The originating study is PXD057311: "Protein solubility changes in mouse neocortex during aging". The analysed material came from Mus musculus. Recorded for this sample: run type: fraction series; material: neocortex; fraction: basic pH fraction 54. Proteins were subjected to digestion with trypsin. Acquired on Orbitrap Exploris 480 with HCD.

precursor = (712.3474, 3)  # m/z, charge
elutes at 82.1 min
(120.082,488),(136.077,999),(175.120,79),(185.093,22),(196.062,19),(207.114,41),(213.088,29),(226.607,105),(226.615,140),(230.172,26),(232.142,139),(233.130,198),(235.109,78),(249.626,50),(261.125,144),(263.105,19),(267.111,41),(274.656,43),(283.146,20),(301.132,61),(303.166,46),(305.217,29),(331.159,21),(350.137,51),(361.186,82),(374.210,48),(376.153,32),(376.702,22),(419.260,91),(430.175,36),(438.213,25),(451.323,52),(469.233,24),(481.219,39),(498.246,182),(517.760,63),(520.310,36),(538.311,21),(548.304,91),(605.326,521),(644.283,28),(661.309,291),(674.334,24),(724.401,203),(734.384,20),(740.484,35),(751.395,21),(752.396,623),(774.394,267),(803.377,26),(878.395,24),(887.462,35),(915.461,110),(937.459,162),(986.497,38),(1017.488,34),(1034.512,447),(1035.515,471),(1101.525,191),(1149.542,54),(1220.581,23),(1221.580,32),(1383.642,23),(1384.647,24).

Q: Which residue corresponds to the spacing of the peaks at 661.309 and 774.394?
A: The gap comes to 113.085. The residue that fits is leucine or isoleucine (L/I), residue mass 113.084.

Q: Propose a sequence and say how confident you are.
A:
#1 [TMTpro]-NEGFYADPYLYHEGR, 99%

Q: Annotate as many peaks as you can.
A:
imm Y 136.077
b4 752.396
b3 605.326
imm F 120.082
y8 M+1 1035.515
y8 1034.512
y5 661.309
y6 774.394
a4 724.401
PY-28 internal 233.130
b7 1101.525
y4 498.246
y7 937.459
PY internal 261.125
y2 232.142
b5 915.461
b2 548.304
b1 419.260
y3 361.186
y1 175.120
YA internal 235.109
y8^2 517.760
YH internal 301.132
y9 1149.542
YAD internal 350.137
y4^2 249.626
PYL internal 374.210
HE internal 267.111
YA-28 internal 207.114
y4-17 481.219
b6 986.497
a2 520.310
YHE internal 430.175
a5 887.462
y8-17 1017.488
y10 M+1 1221.580
DPY internal 376.153
cleaved tag 305.217
DP internal 213.088
y5-17 644.283
PYLYHE internal 803.377
y7^2 469.233
y11 M+1 1384.647
PYLYH internal 674.334
y11 1383.642
y10 1220.581
DP-28 internal 185.093
y5^2 331.159
b4-18 734.384

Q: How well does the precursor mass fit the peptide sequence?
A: A theoretical m/z of 712.3433 puts the error at +5.8 ppm.